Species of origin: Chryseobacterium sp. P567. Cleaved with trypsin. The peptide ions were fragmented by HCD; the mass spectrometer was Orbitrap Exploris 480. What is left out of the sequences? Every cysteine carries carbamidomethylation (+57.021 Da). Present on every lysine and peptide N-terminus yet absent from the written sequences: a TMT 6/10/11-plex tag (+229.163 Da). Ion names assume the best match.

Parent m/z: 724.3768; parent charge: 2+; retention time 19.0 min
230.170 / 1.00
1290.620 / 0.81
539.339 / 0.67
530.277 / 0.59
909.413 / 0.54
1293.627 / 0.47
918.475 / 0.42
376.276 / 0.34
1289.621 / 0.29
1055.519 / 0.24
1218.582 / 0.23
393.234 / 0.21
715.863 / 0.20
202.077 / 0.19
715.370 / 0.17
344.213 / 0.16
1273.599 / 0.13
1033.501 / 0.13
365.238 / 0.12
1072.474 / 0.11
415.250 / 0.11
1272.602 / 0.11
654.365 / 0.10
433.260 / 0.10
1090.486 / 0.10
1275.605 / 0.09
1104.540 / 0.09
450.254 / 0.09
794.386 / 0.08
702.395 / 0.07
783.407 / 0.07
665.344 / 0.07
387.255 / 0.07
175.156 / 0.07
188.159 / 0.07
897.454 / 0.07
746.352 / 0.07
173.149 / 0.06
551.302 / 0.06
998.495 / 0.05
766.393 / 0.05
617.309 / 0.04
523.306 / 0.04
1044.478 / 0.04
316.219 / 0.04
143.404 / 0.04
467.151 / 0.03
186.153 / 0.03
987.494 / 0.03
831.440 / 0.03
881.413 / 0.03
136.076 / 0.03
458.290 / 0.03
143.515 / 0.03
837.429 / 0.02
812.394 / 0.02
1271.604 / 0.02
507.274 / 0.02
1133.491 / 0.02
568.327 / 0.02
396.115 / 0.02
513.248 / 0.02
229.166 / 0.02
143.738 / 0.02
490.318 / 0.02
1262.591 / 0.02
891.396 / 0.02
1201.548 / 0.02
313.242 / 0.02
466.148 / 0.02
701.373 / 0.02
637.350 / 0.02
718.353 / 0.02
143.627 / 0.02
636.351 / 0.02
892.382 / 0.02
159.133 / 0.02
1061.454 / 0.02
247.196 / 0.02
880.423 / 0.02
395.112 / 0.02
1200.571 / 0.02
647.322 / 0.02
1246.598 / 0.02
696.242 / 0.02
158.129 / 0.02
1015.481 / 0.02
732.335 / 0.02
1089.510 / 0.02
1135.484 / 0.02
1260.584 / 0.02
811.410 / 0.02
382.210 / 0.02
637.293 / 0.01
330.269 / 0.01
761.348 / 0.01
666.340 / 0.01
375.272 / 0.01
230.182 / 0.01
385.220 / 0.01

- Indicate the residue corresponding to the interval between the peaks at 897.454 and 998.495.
  Observed 101.041, residue mass 101.048, matched to threonine (T).

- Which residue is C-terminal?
  That is lysine (K).

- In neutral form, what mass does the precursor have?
  1446.739 Da, obtained as 2 × (m/z − 1.00728).

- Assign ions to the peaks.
  y1 +K = 376.276, y2 +Y = 539.339, y3 +D = 654.365, y4 +E = 783.407, y5 +N = 897.454, y6 +T = 998.495, y7 +G = 1055.519, b1 +Y = 393.234, b2 +G = 450.254, b3 +T = 551.302, b4 +N = 665.344, b5 +E = 794.386, b6 +D = 909.413, b7 +Y = 1072.474, y3-H2O = 636.351, y5-NH3 = 880.423, b6-H2O = 891.396, b6-NH3 = 892.382, a1 = 365.238, a3 = 523.306, a4 = 637.350, a5 = 766.393, a6 = 881.413, a7 = 1044.478, parent-H2O++ = 715.370, parent-NH3++ = 715.863, Y immonium = 136.076, cleaved tag = 230.170

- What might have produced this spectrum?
  YGTNEDYK [confident]

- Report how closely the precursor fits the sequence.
  Compared with the calculated m/z (724.3771), the error amounts to -0.4 ppm.

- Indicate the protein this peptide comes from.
  Alpha-amlyase (EU348_09385, A0A411DLZ1, Chryseobacterium indologenes), residues 210 to 217.

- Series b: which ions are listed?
  b1, b2, b3, b4, b5, b6 and b7.

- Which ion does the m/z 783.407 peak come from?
  Ion: y4. m/z: 783.407. Corresponds to the last 4 residues (EDYK), charge 1+.